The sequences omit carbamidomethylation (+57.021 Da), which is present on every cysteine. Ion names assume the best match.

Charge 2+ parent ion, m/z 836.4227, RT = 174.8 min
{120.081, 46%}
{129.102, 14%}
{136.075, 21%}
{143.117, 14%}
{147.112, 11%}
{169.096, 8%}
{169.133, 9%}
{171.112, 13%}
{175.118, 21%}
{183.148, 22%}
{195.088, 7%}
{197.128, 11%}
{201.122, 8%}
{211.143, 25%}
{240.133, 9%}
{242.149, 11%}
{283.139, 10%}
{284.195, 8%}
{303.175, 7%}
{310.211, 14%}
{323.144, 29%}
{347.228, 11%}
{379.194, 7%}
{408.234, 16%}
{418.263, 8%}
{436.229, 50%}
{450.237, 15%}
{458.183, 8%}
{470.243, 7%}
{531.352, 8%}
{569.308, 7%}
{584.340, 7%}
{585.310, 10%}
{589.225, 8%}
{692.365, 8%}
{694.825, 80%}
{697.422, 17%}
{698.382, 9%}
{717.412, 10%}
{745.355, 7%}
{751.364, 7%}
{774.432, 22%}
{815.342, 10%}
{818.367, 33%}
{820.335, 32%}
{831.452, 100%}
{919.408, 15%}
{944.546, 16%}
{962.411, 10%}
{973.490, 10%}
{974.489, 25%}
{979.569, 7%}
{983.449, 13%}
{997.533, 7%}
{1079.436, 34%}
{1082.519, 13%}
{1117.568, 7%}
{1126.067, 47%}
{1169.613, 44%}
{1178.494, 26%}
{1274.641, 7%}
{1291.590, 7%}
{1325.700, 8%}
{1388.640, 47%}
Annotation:
* 175.118 = y1 +R
* 303.175 = y2 +Q
* 820.335 = y7
* 919.408 = y8 +V
* 1079.436 = y9 +C
* 1178.494 = y10 +V
* 1291.590 = y11 +I
* 1388.640 = y12 +P
* 694.825 = y12^2+
* 751.364 = y13^2+ +I
* 171.112 = b2 +GL
* 284.195 = b3 +I
* 143.117 = a2
* 310.211 = int. PIV
* 470.243 = int. PIVC
* 569.308 = int. PIVCV
Assignment: GLIPIVCVGESDEQR (99%)
Mods: only the fixed ones
Formula: C70H118N20O25S
Calculated mass: 1670.8298 Da
Precursor mass error: +0.6 ppm
Backbone bonds with an ion: 9 of 14
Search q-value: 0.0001
Observed mass: 1670.831 Da
Residues whose order the peaks leave open: G1-L2, G9-E13

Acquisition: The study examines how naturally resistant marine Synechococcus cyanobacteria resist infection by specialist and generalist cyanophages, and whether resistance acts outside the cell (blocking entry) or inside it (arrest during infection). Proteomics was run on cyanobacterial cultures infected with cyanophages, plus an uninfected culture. The proteins underwent trypsin digestion. Tandem mass spectra were obtained on Q Exactive by means of HCD fragmentation.